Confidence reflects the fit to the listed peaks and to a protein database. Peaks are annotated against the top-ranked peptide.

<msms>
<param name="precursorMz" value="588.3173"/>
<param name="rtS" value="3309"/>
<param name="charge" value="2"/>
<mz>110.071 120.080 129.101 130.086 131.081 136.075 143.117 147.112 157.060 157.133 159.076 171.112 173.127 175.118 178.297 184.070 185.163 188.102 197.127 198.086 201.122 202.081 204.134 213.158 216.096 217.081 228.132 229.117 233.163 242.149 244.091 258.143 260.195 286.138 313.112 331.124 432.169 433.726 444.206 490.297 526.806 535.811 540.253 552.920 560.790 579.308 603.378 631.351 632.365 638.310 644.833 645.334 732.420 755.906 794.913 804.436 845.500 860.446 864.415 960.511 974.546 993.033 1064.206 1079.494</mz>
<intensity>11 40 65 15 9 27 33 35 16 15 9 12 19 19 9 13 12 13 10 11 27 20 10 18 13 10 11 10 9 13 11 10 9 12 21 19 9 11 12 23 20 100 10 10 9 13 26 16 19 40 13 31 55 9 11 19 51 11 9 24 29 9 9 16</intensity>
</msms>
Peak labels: 175.118: y1+, 490.297: y4+, 603.378: y5+, 732.420: y6+, 845.500: y7+, 974.546: y8+, 202.081: b2+, 331.124: b3+, 444.206: b4+, 184.070: b2-H2O+, 313.112: b3-H2O+, 579.308: p-H2O++
Best match: (cam)-GSELEITLTR (confidence 0.70)
Measured neutral mass: 1174.620 Da

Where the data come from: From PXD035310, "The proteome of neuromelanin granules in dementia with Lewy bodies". Sample organism: Homo sapiens. The digestion used trypsin. MS instrument: Orbitrap Fusion Lumos | fragmentation: HCD.